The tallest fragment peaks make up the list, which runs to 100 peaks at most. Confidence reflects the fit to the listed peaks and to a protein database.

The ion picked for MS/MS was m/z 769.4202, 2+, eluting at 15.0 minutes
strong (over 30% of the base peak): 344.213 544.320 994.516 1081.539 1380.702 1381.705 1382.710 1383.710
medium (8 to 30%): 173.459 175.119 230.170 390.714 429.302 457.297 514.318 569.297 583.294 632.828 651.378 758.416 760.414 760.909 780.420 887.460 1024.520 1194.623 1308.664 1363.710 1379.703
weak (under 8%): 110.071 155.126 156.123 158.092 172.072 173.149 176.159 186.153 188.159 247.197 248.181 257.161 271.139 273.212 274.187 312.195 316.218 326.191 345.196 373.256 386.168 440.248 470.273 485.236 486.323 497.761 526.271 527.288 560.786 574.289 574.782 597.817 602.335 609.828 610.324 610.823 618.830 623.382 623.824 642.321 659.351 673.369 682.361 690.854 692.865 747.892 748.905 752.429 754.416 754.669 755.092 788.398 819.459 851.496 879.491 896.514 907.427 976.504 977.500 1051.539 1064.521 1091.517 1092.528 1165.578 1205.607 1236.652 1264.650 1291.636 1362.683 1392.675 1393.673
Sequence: (tmt)-NIGHEVDGNVVR
Confidence: 99%
Alternatives: nothing close
Modifications: a TMT 6/10/11-plex tag on the N-terminus
Elemental formula: C62[13C]4H109N20[15N]O21
Theoretical neutral mass: 1536.8211 Da
Precursor error: +3.1 ppm
Matched intensity: 69%
Backbone bonds with an ion: 11 of 11
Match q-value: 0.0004
Source protein: Tektin-like protein 1 (TEKTL1, Q8IYK2)
Protein's organism: Homo sapiens
Precursor neutral mass: 1536.826 Da
Order not shown by the fragments: none
Peak annotations: 110.07: Imm-H; 158.09: y1-NH3; 172.07: int GN; 175.12: y1; 230.17: whole tag; 257.16: y2-NH3; 271.14: int GNV; 274.19: y2; 316.22: a1; 344.21: b1; 373.26: y3; 386.17: int VDGN; 429.30: a2; 440.25: b6 2+; 457.30: b2; 470.27: y4-NH3; 486.32: a3; 497.76: b7 2+; 514.32: b3; 526.27: b8 2+; 527.29: y5-NH3; 544.32: y5; 574.29: b9-H2O 2+; 574.78: b9-NH3 2+; 583.29: b9 2+; 597.82: y11 2+; 623.38: a4; 623.82: b10-H2O 2+; 632.83: b10 2+; 642.32: y6-NH3; 651.38: b4; 659.35: y6; 682.36: b11 2+; 752.43: a5; 758.42: y7; 760.41: prec-H2O 2+; 760.91: prec-NH3 2+; 780.42: b5; 851.50: a6; 879.49: b6; 887.46: y8; 976.50: b7-H2O; 994.52: b7; 1024.52: y9; 1051.54: b8; 1064.52: y10-NH3; 1081.54: y10; 1165.58: b9; 1194.62: y11; 1236.65: a10; 1264.65: b10; 1363.71: b11

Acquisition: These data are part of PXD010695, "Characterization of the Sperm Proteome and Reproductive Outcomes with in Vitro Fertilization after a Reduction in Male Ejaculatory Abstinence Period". The sample was obtained from Homo sapiens. Recorded for this sample: material: sperm from semen; clinical group: normal. Digestion of the proteins employed trypsin. Measured on Orbitrap Fusion (HCD).